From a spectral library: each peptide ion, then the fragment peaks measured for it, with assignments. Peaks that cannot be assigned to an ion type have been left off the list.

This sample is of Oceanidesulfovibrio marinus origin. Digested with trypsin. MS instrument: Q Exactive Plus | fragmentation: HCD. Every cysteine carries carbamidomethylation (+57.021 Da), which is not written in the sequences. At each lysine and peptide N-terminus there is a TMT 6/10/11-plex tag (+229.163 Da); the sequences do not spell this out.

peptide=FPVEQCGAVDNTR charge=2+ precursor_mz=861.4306
mz:112.087 ab:16 = R-NH3 immonium
mz:158.092 ab:20 = y1-NH3
mz:169.133 ab:62 = internal PV-CO
mz:175.119 ab:155 = y1
mz:197.128 ab:39 = internal PV
mz:230.170 ab:692 = whole tag
mz:259.140 ab:27 = y2-NH3
mz:276.166 ab:37 = y2
mz:326.171 ab:23 = internal PVE
mz:349.243 ab:392 = a1
mz:373.182 ab:42 = y3-NH3
mz:377.238 ab:1000 = b1
mz:390.209 ab:508 = y3
mz:454.228 ab:21 = internal PVEQ
mz:474.293 ab:72 = b2
mz:488.210 ab:23 = y4-NH3
mz:505.236 ab:46 = y4
mz:545.365 ab:27 = a3
mz:573.359 ab:72 = b3
mz:604.304 ab:21 = y5
mz:673.311 ab:105 = y12²⁺
mz:702.402 ab:95 = b4
mz:732.362 ab:51 = y7
mz:830.464 ab:46 = b5
mz:852.421 ab:42 = p-H2O²⁺
mz:852.917 ab:98 = p-NH3²⁺
mz:892.393 ab:51 = y8
mz:990.489 ab:29 = b6
mz:1003.425 ab:19 = y9-NH3
mz:1020.451 ab:74 = y9
mz:1118.548 ab:41 = b8
mz:1149.494 ab:63 = y10
mz:1217.619 ab:42 = b9
mz:1248.559 ab:21 = y11
mz:1332.645 ab:108 = b10
mz:1345.616 ab:521 = y12
Confidence in the match: confident

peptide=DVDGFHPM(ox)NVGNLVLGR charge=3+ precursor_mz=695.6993
mz:110.072 ab:1000 = H immonium
mz:120.081 ab:279 = F immonium
mz:175.119 ab:203 = y1
mz:230.170 ab:564 = whole tag
mz:232.140 ab:124 = y2
mz:245.095 ab:161 = internal PM(ox)
mz:342.156 ab:56 = internal GFH
mz:345.198 ab:64 = b1
mz:345.225 ab:114 = y3
mz:359.138 ab:91 = internal PM(ox)N
mz:444.295 ab:84 = y4
mz:450.724 ab:274 = b6²⁺
mz:458.207 ab:63 = internal PM(ox)NV
mz:557.377 ab:50 = y5
mz:559.292 ab:329 = b3
mz:561.325 ab:215 = y11-CH4SO²⁺
mz:593.323 ab:401 = y11²⁺
mz:616.314 ab:180 = b4
mz:629.795 ab:54 = b9²⁺
mz:674.363 ab:522 = p-CH4SO³⁺
mz:689.694 ab:90 = p-H2O³⁺
mz:690.026 ab:144 = p-NH3³⁺
mz:728.441 ab:371 = y7
mz:735.387 ab:264 = y13²⁺
mz:763.382 ab:707 = b5
mz:763.898 ab:60 = y14²⁺
mz:764.863 ab:53 = b12²⁺
mz:821.397 ab:52 = b13²⁺
mz:827.508 ab:115 = y8
mz:872.446 ab:204 = a6
mz:900.441 ab:387 = b6
mz:941.552 ab:276 = y9
mz:1024.589 ab:103 = y10-CH4SO
mz:1121.641 ab:287 = y11-CH4SO
mz:1185.640 ab:107 = y11
Confidence in the match: confident